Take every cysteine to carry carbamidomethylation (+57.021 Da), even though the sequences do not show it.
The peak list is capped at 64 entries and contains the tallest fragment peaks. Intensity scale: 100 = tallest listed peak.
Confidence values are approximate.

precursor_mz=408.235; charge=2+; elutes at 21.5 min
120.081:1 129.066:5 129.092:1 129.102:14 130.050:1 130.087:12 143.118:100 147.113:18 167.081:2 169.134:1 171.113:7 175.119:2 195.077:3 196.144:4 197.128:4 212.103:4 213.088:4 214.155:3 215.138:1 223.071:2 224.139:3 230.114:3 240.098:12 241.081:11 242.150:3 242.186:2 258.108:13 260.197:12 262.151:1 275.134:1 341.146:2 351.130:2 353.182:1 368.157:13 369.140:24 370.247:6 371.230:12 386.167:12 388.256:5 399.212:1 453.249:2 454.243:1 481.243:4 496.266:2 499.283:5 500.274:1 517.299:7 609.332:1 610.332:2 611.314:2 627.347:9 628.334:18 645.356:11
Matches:
#1 GIQEQLK, high, 99%
Mods: none | Theoretical neutral mass: 814.4549 Da | Explained intensity: 76% | Bond coverage: 5 of 6 | From protein: Elongation factor G (fusA, B4EYV7) | Residues: 555-561
Assigned peaks: 147.113 is y1, 260.197 is y2, 388.256 is y3, 517.299 is y4, 645.356 is y5, 171.113 is b2, 129.102 is y1-H2O, 130.087 is y1-NH3, 242.186 is y2-H2O, 370.247 is y3-H2O, 371.230 is y3-NH3, 499.283 is y4-H2O, 500.274 is y4-NH3, 627.347 is y5-H2O, 628.334 is y5-NH3, 143.118 is a2, 214.155 is internal-IQ-CO, 230.114 is internal-QE-CO, 240.098 is internal-QE-H2O, 242.150 is internal-IQ, 258.108 is internal-QE, 368.157 is internal-QEQ-H2O, 386.167 is internal-QEQ

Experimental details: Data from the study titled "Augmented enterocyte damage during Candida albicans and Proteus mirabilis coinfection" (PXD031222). Species in the dataset: Candida albicans and Proteus mirabilis HI4320. Experimental condition: strain: HI4320; medium: KBM cell culture medium; treatment: none (unconditioned medium); time: 5 h. Digested with trypsin. The instrument used was Q Exactive HF.